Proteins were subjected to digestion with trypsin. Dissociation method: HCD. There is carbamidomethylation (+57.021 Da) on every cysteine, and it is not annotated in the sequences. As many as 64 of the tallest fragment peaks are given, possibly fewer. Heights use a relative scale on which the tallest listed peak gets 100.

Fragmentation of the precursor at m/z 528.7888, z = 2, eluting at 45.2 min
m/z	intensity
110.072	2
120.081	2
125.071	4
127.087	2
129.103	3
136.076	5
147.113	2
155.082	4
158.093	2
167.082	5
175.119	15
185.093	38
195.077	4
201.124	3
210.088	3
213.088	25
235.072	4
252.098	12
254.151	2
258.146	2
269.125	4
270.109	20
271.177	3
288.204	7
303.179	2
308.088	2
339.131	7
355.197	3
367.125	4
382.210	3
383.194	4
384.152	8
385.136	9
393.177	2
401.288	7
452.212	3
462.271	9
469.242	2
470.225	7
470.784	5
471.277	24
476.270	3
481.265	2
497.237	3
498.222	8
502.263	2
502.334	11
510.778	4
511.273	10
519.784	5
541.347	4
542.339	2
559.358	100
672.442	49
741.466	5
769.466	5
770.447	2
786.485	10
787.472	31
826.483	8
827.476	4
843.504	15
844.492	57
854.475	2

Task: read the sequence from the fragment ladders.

The neutral mass is 1055.563 Da for the 2+ precursor at m/z 528.7888.

For the y series, read from the C-terminus and start from water plus a proton (19.018):
y1 175.119: +156.101 = R
y2 288.204: +113.085 = L/I
y3 401.288: +113.084 = L/I
y4 502.334: +101.046 = T
y5 559.358: +57.024 = G
y6 672.442: +113.084 = L/I
y7 787.472: +115.030 = tentatively D
y8 844.492: +57.020 = G
Taking the last y ion from MH+ leaves 212.08 = tentatively D + P, order unknown

The b ions, taken from the N-terminus, build up from a proton (1.007):
b2 213.088: +212.081 = tentatively D + P, order unknown
b3 270.109: +57.021 = G
b4 385.136: +115.027 = tentatively D
b5 498.222: +113.086 = L/I

Putting the steps together: {212.081}G{115.027}LGTLLR. This is not a full sequence. Leu and Ile weigh the same, so both are written L.

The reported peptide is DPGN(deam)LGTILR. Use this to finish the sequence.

DP weighs 212.080, for the gap of 212.081.
N(deam) weighs 115.027, for the gap of 115.027.
The peptide's calculated mass is 1055.561 Da.

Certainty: 99%
Fragment matches:
127.09: internal-PG-CO
155.08: internal-PG
158.09: y1-NH3
175.12: y1
185.09: a2
195.08: b2-H2O
213.09: b2
252.10: b3-H2O
270.11: b3
271.18: y2-NH3
288.20: y2
367.13: b4-H2O
383.19: internal-PGN(deam)L
385.14: b4
401.29: y3
462.27: y9-H2O²⁺
470.23: a5
471.28: y9²⁺
498.22: b5
502.33: y4
519.78: prec-H2O²⁺
541.35: y5-H2O
559.36: y5
672.44: y6
769.47: y7-H2O
770.45: y7-NH3
787.47: y7
826.48: y8-H2O
844.49: y8